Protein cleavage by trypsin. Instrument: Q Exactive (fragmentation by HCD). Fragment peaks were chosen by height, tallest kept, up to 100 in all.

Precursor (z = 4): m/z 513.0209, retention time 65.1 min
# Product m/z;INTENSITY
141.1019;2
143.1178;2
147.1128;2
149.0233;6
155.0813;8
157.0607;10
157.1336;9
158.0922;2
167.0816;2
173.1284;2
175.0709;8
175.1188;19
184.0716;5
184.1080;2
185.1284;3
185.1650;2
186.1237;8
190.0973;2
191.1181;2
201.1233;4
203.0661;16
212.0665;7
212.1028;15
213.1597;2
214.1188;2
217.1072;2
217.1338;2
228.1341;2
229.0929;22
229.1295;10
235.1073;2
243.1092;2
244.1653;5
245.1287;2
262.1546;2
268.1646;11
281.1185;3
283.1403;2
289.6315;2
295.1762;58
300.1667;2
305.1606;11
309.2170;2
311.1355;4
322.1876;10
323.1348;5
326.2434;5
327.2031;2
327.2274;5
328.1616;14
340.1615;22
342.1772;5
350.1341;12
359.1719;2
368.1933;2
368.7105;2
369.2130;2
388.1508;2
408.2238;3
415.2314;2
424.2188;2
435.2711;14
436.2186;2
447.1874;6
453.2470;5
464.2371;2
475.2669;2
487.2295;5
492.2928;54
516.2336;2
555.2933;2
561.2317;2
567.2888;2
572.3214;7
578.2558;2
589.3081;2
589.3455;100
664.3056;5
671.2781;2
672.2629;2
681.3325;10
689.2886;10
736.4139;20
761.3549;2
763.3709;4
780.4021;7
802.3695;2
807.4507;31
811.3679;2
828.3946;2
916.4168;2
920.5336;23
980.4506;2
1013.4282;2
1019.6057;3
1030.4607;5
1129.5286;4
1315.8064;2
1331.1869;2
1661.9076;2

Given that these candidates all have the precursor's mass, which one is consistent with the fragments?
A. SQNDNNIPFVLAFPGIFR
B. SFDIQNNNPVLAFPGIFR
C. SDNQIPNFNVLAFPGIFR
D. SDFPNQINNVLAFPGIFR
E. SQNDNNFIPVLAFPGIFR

Answer: D
Matched ions (b and y): 13 for A, 15 for B, 15 for C, 20 for D and 13 for E.

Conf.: almost certain
Assigned peaks: 155.0813: int PG, 157.1336: int LA-CO, 158.0922: y1-NH3+, 175.0709: a2+, 175.1188: y1+, 184.1080: int PN-CO, 185.1284: int LA, 185.1650: int VL-CO, 186.1237: int NV-CO, 203.0661: b2+, 212.1028: int PN, 213.1597: int VL, 214.1188: int NV, 217.1338: int FP-CO, 228.1341: int IN, 229.0929: int NN, 243.1092: int NQ, 245.1287: int FP, 268.1646: int PGI, 295.1762: y5++, 305.1606: y2-NH3+, 322.1876: y2+, 327.2031: int NVL, 328.1616: int NNV, 340.1615: int PNQ, 342.1772: int INN, 350.1341: b3+, 359.1719: int FPN, 368.7105: y6++, 415.2314: int FPGI, 435.2711: y3+, 447.1874: b4+, 453.2470: int PNQI, 475.2669: y4-NH3+, 487.2295: int FPNQ, 492.2928: y4+, 561.2317: b5+, 567.2888: int PNQIN, 572.3214: y5-NH3+, 589.3455: y5+, 671.2781: b6-H2O+, 672.2629: b6-NH3+, 681.3325: int PNQINN, 689.2886: b6+, 736.4139: y6+, 802.3695: b7+, 807.4507: y7+, 916.4168: b8+, 920.5336: y8+, 1013.4282: b9-NH3+, 1019.6057: y9+, 1030.4607: b9+, 1129.5286: b10+